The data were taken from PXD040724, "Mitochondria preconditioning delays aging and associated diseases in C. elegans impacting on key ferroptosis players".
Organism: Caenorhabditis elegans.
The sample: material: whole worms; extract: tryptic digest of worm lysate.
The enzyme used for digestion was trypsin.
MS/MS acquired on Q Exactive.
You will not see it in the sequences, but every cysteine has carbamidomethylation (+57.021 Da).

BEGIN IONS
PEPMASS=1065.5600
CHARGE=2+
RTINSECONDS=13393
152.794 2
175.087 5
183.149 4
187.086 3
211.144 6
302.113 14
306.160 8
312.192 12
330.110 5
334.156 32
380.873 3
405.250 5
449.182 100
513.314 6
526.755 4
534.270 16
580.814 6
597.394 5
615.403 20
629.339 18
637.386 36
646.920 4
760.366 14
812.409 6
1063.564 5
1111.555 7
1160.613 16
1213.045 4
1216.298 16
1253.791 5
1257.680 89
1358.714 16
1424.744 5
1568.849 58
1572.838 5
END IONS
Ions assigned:
183.15: internal IP-CO
211.14: internal IP
302.11: internal WD
306.16: a2
312.19: internal PLT
334.16: b2
405.25: internal PPPL
449.18: b3
580.81: y9 2+
629.34: y10 2+
1063.56: y8
1160.61: y9
1257.68: y10
1358.71: y11
1424.74: b12
1568.85: y13
Likeliest peptide: FWDIPLTPPPLFMEWIK, high, 99%
Molecular formula: C108H152N20O23S
Monoisotopic mass: 2129.1060 Da
Mass error: -0.3 ppm
Intensity explained: 70%
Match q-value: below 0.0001
Protein: Glutathione S-transferase kappa 1 (gstk-1, Q09652)
Precursor neutral mass: 2129.105 Da
Order not shown by the fragments: F1-W2, P5-L6, P10-F12, M13-K17